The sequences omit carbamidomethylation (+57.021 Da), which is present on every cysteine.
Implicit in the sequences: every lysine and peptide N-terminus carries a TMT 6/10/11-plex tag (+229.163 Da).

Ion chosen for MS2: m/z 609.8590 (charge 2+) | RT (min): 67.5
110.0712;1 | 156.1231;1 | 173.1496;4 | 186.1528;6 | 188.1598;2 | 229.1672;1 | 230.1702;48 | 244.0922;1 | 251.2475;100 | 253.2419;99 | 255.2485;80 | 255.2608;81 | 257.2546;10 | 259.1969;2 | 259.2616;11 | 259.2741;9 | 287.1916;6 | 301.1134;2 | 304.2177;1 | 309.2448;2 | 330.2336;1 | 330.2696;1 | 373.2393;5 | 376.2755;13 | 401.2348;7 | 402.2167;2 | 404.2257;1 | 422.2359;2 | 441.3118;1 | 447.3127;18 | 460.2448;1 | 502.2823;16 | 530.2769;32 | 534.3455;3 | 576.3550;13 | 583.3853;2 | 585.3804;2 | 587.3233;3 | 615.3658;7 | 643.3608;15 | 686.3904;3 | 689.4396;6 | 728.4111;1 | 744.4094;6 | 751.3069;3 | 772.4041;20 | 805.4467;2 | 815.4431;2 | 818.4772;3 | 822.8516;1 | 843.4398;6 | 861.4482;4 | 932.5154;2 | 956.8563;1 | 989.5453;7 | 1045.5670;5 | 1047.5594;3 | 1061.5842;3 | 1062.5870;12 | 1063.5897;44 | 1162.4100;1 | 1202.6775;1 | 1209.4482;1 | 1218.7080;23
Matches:
  GNEIEAK (99%)
PTMs: only the fixed ones; Elemental formula: C47[13C]8H93N11[15N]2O17; Calculated monoisotopic mass: 1217.7021 Da; Error: +1.1 ppm; Share of listed intensity explained: 32%; Species: Mytilus galloprovincialis; Observed mass: 1217.703 Da
Fragment assignments:
110.0712;1 <n/a> | 156.1231;1 <n/a> | 173.1496;4 <n/a> | 186.1528;6 <n/a> | 188.1598;2 <n/a> | 229.1672;1 <n/a> | 230.1702;48 <cleaved tag> | 244.0922;1 <n/a> | 251.2475;100 <n/a> | 253.2419;99 <n/a> | 255.2485;80 <n/a> | 255.2608;81 <n/a> | 257.2546;10 <n/a> | 259.1969;2 <a1> | 259.2616;11 <n/a> | 259.2741;9 <n/a> | 287.1916;6 <b1> | 301.1134;2 <n/a> | 304.2177;1 <n/a> | 309.2448;2 <n/a> | 330.2336;1 <n/a> | 330.2696;1 <n/a> | 373.2393;5 <a2> | 376.2755;13 <y1> | 401.2348;7 <b2> | 402.2167;2 <n/a> | 404.2257;1 <n/a> | 422.2359;2 <n/a> | 441.3118;1 <n/a> | 447.3127;18 <y2> | 460.2448;1 <n/a> | 502.2823;16 <a3> | 530.2769;32 <b3> | 534.3455;3 <n/a> | 576.3550;13 <y3> | 583.3853;2 <n/a> | 585.3804;2 <n/a> | 587.3233;3 <n/a> | 615.3658;7 <a4> | 643.3608;15 <b4> | 686.3904;3 <n/a> | 689.4396;6 <y4> | 728.4111;1 <n/a> | 744.4094;6 <a5> | 751.3069;3 <n/a> | 772.4041;20 <b5> | 805.4467;2 <n/a> | 815.4431;2 <a6> | 818.4772;3 <y5> | 822.8516;1 <n/a> | 843.4398;6 <b6> | 861.4482;4 <n/a> | 932.5154;2 <n/a> | 956.8563;1 <n/a> | 989.5453;7 <n/a> | 1045.5670;5 <n/a> | 1047.5594;3 <n/a> | 1061.5842;3 <n/a> | 1062.5870;12 <n/a> | 1063.5897;44 <n/a> | 1162.4100;1 <n/a> | 1202.6775;1 <n/a> | 1209.4482;1 <n/a> | 1218.7080;23 <precursor>

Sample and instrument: Organism(s): Mytilus galloprovincialis. Recorded for this sample: material: oocytes; multiplexed conditions: seawater control, DMSO 1.5 M, ethylene glycol 1.5 M, each cryoprotectant with flash freezing or monitored slow freezing; fraction: 2. Proteins were subjected to digestion with trypsin. Measurements were performed with LTQ Orbitrap Elite as the instrument.